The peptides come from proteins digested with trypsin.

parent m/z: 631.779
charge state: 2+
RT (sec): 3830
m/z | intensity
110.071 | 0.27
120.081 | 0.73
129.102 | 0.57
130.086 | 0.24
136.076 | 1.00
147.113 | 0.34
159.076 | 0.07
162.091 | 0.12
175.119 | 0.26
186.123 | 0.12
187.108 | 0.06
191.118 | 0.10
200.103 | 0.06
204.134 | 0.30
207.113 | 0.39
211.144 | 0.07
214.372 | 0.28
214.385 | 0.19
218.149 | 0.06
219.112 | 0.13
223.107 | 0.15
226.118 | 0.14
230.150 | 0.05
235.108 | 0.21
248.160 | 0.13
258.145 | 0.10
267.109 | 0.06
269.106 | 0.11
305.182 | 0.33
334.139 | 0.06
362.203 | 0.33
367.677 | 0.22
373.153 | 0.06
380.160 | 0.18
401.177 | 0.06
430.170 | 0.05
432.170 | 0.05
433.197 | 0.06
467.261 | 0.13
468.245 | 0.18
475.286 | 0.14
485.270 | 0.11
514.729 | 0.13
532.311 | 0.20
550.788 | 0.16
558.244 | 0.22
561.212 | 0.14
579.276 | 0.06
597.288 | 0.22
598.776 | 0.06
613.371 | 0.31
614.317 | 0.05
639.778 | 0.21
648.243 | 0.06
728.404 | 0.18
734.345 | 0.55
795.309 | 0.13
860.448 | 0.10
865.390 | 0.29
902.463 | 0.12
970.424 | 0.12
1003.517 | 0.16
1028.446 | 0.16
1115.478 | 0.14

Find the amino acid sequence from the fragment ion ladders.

The 2+ precursor ion, m/z 631.779, has neutral mass 1261.543 Da.

y ions read from the C-terminal end; the starting point is water plus a proton (19.018):
y1 147.113: +128.095 = K
y2 204.134: +57.021 = G
y3 305.182: +101.048 = T
y4 468.245: +163.063 = Y
y5 597.288: +129.043 = E
y6 734.345: +137.057 = H
y7 865.390: +131.045 = M
y8 1028.446: +163.056 = Y
y9 1115.478: +87.032 = S
The gap from the last y ion to the whole peptide (MH+) is 147.07, which corresponds to F

The b ladder begins at 1.007 (a proton) and is read from the N-terminus:
b2 235.108: +234.101 = a gap, perhaps A + Y, or F + S, or H + P
b? 795.309: +560.201 = a stretch that the mass alone does not identify

Peptide: FSYMHEYTGK | calculated mass: 1261.544 Da.

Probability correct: 99%
Matched peaks: 110.07 immonium H, 120.08 immonium F, 129.10 y1-H2O, 130.09 y1-NH3, 136.08 immonium Y, 147.11 y1, 159.08 internal TG, 186.12 y2-H2O, 187.11 y2-NH3, 204.13 y2, 207.11 a2, 235.11 b2, 267.11 internal HE, 269.11 internal MH, 305.18 y3, 367.68 y6 2+, 380.16 b3-H2O, 430.17 internal HEY, 432.17 internal YMH, 433.20 y7 2+, 468.25 y4, 514.73 y8 2+, 558.24 y9 2+, 561.21 internal YMHE, 579.28 y5-H2O, 597.29 y5, 734.35 y6, 795.31 b6, 865.39 y7, 1028.45 y8, 1115.48 y9